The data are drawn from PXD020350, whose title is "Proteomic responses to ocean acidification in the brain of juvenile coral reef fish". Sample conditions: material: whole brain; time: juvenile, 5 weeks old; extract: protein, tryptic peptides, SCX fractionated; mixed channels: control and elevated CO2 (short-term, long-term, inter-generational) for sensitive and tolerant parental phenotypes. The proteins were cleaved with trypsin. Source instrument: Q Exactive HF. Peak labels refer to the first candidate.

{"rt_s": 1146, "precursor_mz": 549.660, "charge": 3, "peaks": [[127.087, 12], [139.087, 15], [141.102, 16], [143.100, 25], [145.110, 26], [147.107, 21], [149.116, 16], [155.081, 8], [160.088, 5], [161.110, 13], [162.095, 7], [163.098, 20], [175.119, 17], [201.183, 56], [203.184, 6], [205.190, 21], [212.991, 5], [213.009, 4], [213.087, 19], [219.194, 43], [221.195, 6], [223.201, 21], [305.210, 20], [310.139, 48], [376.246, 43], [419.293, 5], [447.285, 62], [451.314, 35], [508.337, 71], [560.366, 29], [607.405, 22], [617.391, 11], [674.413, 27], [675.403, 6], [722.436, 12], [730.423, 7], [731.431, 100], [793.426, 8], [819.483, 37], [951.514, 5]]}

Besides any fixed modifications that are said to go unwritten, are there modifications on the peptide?
Yes. What should be reported: an iTRAQ 8-plex tag on the N-terminus and an iTRAQ 8-plex tag on K12.

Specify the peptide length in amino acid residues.
12 residues long.

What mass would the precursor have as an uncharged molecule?
Take the m/z, subtract 1.00728, multiply what remains by 3, and you get 1645.958 Da.

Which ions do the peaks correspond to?
int(GP-CO) = 127.09 | int(GP) = 155.08 | int(PD) = 213.09 | cleaved tag = 305.21 | int(PPD) = 310.14 | b1 = 376.25 | a2 = 419.29 | b2 = 447.29 | y1 = 451.31 | y2 = 508.34 | b3 = 560.37 | y3 = 607.41 | b4 = 617.39 | b5 = 674.41 | y4 = 722.44 | b6 = 731.43 | y5 = 819.48

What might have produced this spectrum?
(+304.21)-AALGGGPPDVGK(+304.21), probability 99%

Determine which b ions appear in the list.
b1, b2, b3, b4, b5 and b6.

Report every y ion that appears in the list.
y1, y2, y3, y4 and y5.

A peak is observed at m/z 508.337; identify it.
Assignment for m/z 508.337: y2, i.e. the last 2 residues (GK), charge 1+.